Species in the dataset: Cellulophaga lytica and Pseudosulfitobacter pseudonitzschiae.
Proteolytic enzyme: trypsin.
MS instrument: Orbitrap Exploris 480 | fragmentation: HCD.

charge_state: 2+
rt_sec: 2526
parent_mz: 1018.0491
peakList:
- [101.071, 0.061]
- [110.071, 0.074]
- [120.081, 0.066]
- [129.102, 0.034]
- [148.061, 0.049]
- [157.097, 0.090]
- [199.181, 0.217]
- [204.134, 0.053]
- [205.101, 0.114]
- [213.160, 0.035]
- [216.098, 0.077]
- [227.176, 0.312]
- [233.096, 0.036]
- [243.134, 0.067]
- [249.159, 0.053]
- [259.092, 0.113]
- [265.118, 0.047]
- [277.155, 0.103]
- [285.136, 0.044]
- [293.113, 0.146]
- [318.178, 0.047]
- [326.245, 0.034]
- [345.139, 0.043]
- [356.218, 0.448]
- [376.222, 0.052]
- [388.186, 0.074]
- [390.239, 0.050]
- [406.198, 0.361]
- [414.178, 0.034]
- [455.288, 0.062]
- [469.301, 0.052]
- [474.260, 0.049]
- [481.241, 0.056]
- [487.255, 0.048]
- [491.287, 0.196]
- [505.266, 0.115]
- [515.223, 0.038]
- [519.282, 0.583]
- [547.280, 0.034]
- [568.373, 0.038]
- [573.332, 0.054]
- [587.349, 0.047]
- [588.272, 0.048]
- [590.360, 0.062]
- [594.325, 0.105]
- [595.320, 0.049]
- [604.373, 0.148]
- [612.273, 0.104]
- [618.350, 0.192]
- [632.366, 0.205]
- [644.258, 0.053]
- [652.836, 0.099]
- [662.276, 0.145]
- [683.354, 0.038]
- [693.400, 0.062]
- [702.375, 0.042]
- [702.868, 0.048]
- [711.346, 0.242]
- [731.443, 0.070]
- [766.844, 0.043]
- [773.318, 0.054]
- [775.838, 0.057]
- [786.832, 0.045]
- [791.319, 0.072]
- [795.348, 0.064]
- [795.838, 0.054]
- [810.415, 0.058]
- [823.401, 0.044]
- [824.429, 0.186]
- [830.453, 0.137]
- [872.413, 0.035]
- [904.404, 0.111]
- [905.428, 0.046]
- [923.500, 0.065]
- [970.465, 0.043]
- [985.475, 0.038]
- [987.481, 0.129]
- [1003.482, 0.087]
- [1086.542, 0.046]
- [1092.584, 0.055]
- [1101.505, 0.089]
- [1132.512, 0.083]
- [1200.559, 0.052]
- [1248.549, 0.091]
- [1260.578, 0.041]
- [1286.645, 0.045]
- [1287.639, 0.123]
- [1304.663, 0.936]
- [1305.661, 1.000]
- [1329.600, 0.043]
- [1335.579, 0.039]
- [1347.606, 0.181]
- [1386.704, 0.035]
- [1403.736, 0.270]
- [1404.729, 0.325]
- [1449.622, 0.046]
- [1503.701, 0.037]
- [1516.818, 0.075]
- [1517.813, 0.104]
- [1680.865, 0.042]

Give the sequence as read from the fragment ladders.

The precursor appears at m/z 1018.0491 with charge 2+; its neutral mass is 2034.084 Da.

Starting from water plus a proton (19.018), the y series reads from the C-terminus:
y2 204.134: +185.116 = a gap (could be G + K, in either order)
y3 318.178: +114.044 = N
y4 481.241: +163.063 = Y
y5 594.325: +113.084 = L/I
y6 693.400: +99.075 = V
y7 830.453: +137.053 = H
y9 1092.584: +262.131 = a gap (could be V + Y, in either order)
y11 1304.663: +212.079 = a gap (could be D + P, in either order)
y12 1403.736: +99.073 = V
y13 1516.818: +113.082 = L/I
Last y ion to whole peptide (MH+): 518.27 = an open gap

Beginning at a proton (1.007), read the b ions from the N-terminus:
b2 227.176: +226.169 = a mass that would fit L/I + L/I
b3 356.218: +129.042 = E
b4 519.282: +163.064 = Y
b5 632.366: +113.084 = L/I

That gives [226.169]EYLV[212.079][262.131]HVLYN[185.116]; these steps do not settle the rest. I and L are not distinguished.

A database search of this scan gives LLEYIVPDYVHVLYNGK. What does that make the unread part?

LL accounts for the 226.169 gap (calc. 226.168).
PD accounts for the 212.079 gap (calc. 212.080).
YV accounts for the 262.131 gap (calc. 262.132).
GK accounts for the 185.116 gap (calc. 185.116).
Whole peptide: calculated 2034.083 Da, measured 2034.084.

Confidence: 0.99
Explained peaks:
204.13  y2
318.18  y3
481.24  y4
594.33  y5
693.40  y6
830.45  y7
1092.58  y9
1304.66  y11
652.84  y11 2+
1403.74  y12
702.38  y12 2+
1516.82  y13
227.18  b2
356.22  b3
519.28  b4
632.37  b5
129.10  y1-H2O
1286.65  y11-H2O
1287.64  y11-NH3
1386.70  y12-NH3
199.18  a2
491.29  a4
604.37  a5
376.22  internal-YIV
388.19  internal-LEY-H2O
406.20  internal-LEY
505.27  internal-EYIV
515.22  internal-DYVH
711.35  internal-PDYVHV
110.07  Imm-H
1305.66  y11 M+1
1404.73  y12 M+1
1517.81  y13 M+1